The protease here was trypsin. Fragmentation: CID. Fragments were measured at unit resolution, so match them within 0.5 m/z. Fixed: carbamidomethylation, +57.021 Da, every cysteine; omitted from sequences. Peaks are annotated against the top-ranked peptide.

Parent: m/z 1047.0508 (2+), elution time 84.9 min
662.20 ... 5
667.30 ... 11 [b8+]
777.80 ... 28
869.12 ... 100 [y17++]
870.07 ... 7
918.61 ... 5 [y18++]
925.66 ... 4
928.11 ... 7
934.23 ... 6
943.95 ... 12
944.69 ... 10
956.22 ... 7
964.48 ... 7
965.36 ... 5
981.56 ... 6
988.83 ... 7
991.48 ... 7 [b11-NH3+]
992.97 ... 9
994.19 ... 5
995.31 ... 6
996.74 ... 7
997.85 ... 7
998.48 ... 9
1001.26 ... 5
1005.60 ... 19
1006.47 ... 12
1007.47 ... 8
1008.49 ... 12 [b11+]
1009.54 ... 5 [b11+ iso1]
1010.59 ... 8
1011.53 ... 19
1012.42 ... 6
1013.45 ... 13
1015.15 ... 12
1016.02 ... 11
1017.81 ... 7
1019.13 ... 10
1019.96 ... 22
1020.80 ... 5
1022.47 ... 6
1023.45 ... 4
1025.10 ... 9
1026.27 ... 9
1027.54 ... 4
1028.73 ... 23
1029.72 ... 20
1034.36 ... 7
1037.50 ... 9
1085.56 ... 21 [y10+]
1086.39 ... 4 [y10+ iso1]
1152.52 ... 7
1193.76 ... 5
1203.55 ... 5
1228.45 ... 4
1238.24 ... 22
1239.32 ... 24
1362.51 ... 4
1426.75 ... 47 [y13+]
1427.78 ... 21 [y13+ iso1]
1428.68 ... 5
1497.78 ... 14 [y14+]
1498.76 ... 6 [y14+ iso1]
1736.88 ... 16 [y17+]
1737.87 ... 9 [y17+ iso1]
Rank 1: DAAVPAAAPLMPADLLDLNSK (high, 90%)
Explained intensity: 37%
Bond coverage: 5 of 20
Neutral mass: 2092.087 Da